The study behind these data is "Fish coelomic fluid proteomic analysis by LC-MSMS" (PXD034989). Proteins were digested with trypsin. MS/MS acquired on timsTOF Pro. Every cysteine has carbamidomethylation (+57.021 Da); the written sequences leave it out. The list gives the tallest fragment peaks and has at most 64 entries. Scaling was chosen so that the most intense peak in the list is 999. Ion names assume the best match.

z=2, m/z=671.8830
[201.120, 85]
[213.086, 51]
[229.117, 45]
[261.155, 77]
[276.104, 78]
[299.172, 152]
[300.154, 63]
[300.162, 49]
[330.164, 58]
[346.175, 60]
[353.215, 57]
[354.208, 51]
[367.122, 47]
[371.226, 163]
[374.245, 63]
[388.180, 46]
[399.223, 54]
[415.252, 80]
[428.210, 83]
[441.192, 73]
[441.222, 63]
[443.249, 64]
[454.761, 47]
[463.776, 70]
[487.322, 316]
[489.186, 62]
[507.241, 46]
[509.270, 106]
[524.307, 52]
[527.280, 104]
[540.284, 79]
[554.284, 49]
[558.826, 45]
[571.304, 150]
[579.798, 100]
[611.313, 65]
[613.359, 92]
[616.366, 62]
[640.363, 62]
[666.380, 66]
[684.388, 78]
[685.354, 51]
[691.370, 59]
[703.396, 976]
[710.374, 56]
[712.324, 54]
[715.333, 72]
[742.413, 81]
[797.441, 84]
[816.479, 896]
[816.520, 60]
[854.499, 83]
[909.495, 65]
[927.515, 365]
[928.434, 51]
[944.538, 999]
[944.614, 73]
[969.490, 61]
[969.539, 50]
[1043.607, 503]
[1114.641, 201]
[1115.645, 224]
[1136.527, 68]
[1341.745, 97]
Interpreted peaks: 201.120 a2, 229.117 b2, 261.155 y2, 299.172 int(AVQ), 300.154 b3, 330.164 int(ISE), 371.226 a4, 399.223 b4, 443.249 int(ISEL), 487.322 y4, 509.270 b5-H2O, 527.280 b5, 616.366 y5, 640.363 b6, 703.396 y6, 710.374 b7-NH3, 816.479 y7, 927.515 y8-NH3, 944.538 y8, 1043.607 y9, 1114.641 y10, 1115.645 y10 isotope
ID: EVAVQISELINK
How sure: secure, 99%
Molecular formula: C59H103N15O20 | Calculated mass: 1341.7504 Da | Precursor error: +0.8 ppm | Matched intensity: 67% | Backbone bonds with an ion: 8 of 11 | Protein match: Phospholipase A1 member A (LOC113053400, A0A6P6KRQ9) | Stretches of unproven order: E1-V2, N11-K12